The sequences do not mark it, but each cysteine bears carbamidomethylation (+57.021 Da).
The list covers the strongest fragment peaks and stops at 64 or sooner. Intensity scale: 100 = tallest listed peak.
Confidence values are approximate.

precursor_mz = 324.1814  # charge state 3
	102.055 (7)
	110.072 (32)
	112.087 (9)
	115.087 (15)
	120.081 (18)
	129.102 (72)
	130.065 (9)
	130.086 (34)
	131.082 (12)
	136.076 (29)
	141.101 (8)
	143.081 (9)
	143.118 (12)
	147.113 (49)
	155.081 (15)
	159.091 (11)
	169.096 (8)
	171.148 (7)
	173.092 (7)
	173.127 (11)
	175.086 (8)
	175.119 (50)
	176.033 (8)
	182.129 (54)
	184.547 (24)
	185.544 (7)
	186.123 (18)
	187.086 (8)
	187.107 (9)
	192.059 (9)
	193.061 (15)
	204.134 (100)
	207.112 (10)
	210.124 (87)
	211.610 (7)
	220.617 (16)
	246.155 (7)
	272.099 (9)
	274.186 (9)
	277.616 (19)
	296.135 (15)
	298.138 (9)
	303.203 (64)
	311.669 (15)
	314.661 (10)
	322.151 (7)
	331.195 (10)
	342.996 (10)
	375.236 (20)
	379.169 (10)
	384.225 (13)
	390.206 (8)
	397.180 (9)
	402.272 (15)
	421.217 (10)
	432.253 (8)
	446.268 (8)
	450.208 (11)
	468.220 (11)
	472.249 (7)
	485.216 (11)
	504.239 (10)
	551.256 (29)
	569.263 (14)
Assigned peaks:
- y1, 147.113
- y2, 204.134
- y3, 303.203
- y4, 402.272
- b3, 296.135
- b4, 397.180
- b5, 468.220
- b6, 569.263
- y1-H2O, 129.102
- y1-NH3, 130.086
- y2-H2O, 186.123
- y2-NH3, 187.107
- b4-H2O, 379.169
- b5-H2O, 450.208
- b6-H2O, 551.256
- a2, 131.082
- immonium H, 110.072
Ranking:
1. SAHTATVVGK, 99%
Formula: C41H71N13O14
Intensity explained: 43%
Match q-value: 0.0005
Organism: Marchantia polymorpha
Observed mass: 969.522 Da
Order not shown by the fragments: S1-H3

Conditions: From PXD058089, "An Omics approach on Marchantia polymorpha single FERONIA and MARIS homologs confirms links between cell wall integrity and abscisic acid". Sampled organism(s): Marchantia polymorpha. Sample details: run type: fraction series; material: thallus with rhizoids; pooled conditions: Tak-1, Tak-2, Mpfer-1, Mpmri-1; extract: strong cation exchange fractionation; fraction: SCX fraction 8. Proteins were digested with trypsin. MS2 spectra: HCD, acquired on Q Exactive Plus.